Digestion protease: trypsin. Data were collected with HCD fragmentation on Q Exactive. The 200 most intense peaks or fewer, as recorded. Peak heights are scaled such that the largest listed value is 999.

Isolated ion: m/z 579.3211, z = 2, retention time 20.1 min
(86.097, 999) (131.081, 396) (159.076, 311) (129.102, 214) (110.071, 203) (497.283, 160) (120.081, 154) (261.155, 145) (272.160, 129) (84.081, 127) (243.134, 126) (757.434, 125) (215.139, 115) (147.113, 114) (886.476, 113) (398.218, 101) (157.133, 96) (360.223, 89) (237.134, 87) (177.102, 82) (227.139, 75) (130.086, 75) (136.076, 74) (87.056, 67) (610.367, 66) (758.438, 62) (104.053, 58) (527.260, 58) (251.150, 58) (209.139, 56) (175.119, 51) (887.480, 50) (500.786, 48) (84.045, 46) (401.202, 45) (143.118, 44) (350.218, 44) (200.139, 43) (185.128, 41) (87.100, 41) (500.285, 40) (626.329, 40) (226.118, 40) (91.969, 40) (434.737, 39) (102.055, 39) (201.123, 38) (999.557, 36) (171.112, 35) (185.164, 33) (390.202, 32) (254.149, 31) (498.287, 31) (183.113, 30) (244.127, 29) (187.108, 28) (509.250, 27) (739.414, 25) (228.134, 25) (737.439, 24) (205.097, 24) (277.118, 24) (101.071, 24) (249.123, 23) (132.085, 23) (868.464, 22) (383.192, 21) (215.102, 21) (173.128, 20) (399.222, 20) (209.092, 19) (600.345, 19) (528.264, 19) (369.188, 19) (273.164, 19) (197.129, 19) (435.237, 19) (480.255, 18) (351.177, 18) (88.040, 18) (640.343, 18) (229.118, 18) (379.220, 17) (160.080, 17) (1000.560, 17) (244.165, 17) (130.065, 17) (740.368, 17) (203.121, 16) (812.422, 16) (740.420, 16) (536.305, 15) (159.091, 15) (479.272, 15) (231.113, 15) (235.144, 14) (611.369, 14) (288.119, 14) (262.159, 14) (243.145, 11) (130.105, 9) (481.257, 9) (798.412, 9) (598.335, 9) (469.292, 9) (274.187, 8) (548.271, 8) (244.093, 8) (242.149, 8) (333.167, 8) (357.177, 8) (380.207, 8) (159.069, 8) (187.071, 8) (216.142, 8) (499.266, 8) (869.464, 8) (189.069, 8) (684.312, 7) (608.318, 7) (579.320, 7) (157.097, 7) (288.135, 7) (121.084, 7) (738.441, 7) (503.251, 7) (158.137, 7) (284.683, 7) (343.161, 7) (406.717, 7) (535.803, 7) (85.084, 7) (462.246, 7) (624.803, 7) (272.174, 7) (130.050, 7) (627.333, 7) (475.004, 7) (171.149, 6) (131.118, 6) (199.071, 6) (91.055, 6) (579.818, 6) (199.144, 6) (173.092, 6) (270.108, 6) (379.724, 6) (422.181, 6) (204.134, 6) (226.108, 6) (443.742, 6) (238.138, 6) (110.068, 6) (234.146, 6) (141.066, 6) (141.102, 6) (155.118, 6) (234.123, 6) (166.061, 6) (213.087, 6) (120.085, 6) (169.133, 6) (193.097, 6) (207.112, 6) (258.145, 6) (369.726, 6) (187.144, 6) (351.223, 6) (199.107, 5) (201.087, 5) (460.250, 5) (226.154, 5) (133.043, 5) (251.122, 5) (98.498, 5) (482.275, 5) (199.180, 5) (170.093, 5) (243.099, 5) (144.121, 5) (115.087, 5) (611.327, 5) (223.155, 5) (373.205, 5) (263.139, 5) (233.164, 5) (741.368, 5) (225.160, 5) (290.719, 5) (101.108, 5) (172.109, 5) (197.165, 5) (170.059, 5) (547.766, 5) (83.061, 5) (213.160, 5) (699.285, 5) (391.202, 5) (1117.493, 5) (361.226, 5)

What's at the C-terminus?
That is lysine (K).

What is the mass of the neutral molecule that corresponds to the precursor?
First m/z − 1.00728, then × 2: 1156.628 Da.

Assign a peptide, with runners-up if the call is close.
SALEFLHVNK 99%

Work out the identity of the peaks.
86.097 imm. L/I
131.081 a2
159.076 b2
129.102 y1-H2O
110.071 imm. H
497.283 y4
120.081 imm. F
261.155 y2
272.160 b3
84.081 imm. K-NH3
243.134 internal-LE
757.434 y6
215.139 internal-LE-CO
147.113 y1
886.476 y7
398.218 internal-FLH
157.133 internal-AL-CO
360.223 y3
237.134 internal-HV
130.086 y1-NH3
87.056 imm. N
610.367 y5
758.438 y6 13C
527.260 internal-EFLH
251.150 internal-LH
209.139 internal-HV-CO
887.480 y7 13C
500.786 y8++ 13C
84.045 imm. E-H2O
401.202 b4
350.218 internal-LHV
185.128 internal-AL
87.100 imm. L/I 13C
500.285 y8++
434.737 y7-H2O++
102.055 imm. E
999.557 y8
390.202 internal-LEF
254.149 b3-H2O
498.287 y4 13C
244.127 y2-NH3
277.118 internal-EF
249.123 internal-EF-CO
132.085 a2 13C
868.464 y7-H2O
383.192 b4-H2O
399.222 internal-FLH 13C
528.264 internal-EFLH 13C
273.164 b3 13C
435.237 y7-H2O++ 13C
480.255 y4-NH3
351.177 internal-HVN
379.220 y6++
160.080 b2 13C
1000.560 y8 13C
244.165 a3
479.272 y4-H2O
611.369 y5 13C
262.159 y2 13C
243.145 y2-H2O
481.257 y4-NH3 13C
798.412 b7
548.271 b5
216.142 internal-LE-CO 13C
869.464 y7-H2O 13C
579.320 p++
121.084 imm. F 13C
158.137 internal-AL-CO 13C
535.803 y9++
85.084 imm. K-NH3 13C
579.818 p++ 13C
379.724 y6++ 13C
443.742 y7++
238.138 internal-HV 13C
141.066 b2-H2O
351.223 internal-LHV 13C
223.155 internal-LH-CO
373.205 a4
101.108 imm. K
391.202 internal-LEF 13C
361.226 y3 13C

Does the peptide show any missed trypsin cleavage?
No site was missed.